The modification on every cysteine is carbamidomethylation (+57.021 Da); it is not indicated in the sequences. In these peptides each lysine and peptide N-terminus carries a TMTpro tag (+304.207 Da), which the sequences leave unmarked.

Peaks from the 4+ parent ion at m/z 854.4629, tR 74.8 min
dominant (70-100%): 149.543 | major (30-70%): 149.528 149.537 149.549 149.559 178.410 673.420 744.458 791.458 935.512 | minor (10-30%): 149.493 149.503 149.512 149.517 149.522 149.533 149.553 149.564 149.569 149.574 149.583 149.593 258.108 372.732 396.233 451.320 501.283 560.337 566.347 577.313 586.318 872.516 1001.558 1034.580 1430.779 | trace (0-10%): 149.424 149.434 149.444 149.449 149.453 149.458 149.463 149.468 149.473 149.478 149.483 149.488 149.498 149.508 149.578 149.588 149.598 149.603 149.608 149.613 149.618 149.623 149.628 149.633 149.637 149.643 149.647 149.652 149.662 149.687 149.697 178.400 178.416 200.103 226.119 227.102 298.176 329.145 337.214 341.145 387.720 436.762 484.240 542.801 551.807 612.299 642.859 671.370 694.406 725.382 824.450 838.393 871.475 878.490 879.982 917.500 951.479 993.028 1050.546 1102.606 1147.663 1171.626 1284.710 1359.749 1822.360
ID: PSALAQETSLGAPEPLSGEQLVGSPQDK
Probability correct: 0.99
Next best: nothing close
Bond coverage: 17 of 27 | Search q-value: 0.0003 | Source protein: DNA excision repair protein ERCC-6-like (ERCC6L, Q2NKX8) | Location: 1165-1192 | Protein's organism: Homo sapiens | Measured neutral mass: 3413.822 Da | Residues whose order the peaks leave open: P1-A3, S9-G11, P13-E14, P15-Q20
What each peak is:
- y4, 791.458
- y6, 935.512
- b5, 744.458
- b4, 673.420
- y4^2, 396.233
- y1, 451.320
- b6, 872.516
- b3, 560.337
- b7, 1001.558
- y2, 566.347
- y7, 1034.580
- b12, 1430.779
- b9-H2O, 1171.626
- y5, 878.490
- y14^2, 879.982
- y16^2, 993.028
- internal PLSGEQ, 612.299
- y6-H2O, 917.500
- b8, 1102.606
- y8, 1147.663
- internal PLS, 298.176
- internal PLSGE, 484.240
- y3, 694.406
- y14-NH3^2, 871.475
- b10-H2O, 1284.710
- internal GAP, 226.119
- b11, 1359.749
- internal PQD, 341.145
- internal AQE, 329.145
- y4-NH3^2, 387.720

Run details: Sample organism: Homo sapiens. Sample details: strain: HCT116; material: cell lysate; extract: soluble fraction after 48-58 °C heat gradient; multiplexed treatments: water control, O-acetyl-ADP-ribose, ADP-ribose, nicotinamide, NAD, AMP (1 mM each). Digest: trypsin. The measurements used Orbitrap Fusion Lumos as the mass spectrometer and HCD for fragmentation.